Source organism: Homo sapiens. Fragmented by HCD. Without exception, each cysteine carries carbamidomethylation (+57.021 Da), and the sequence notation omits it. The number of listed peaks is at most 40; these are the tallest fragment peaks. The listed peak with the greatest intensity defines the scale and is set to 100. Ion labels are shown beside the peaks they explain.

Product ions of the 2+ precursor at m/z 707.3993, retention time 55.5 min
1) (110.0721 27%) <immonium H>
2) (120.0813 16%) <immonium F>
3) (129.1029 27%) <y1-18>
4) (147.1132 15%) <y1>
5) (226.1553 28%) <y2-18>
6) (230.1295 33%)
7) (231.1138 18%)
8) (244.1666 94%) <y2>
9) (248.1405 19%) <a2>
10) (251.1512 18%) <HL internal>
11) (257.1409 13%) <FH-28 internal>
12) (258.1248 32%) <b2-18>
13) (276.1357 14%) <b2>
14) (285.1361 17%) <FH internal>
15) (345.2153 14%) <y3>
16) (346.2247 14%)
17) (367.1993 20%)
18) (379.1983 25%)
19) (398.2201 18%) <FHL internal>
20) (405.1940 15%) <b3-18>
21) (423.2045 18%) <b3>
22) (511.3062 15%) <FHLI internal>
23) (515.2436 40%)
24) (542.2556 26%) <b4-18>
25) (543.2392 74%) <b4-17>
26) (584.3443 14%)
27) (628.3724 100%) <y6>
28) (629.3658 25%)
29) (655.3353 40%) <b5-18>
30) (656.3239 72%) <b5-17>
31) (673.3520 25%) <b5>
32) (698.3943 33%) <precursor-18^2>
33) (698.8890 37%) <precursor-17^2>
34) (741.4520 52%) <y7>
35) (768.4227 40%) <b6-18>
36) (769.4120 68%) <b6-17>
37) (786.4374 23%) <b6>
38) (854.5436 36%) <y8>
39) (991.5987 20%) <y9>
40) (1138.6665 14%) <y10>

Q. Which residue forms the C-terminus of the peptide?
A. The residue is lysine (K).

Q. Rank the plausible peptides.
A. QFFHLIPVSTPK [almost certain]

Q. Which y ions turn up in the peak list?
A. y1, y2, y3, y6, y7, y8, y9 and y10.

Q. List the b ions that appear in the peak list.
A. b2, b3, b5 and b6.

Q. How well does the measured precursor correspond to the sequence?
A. The m/z should be 707.3981 in theory, so the error is +1.7 ppm.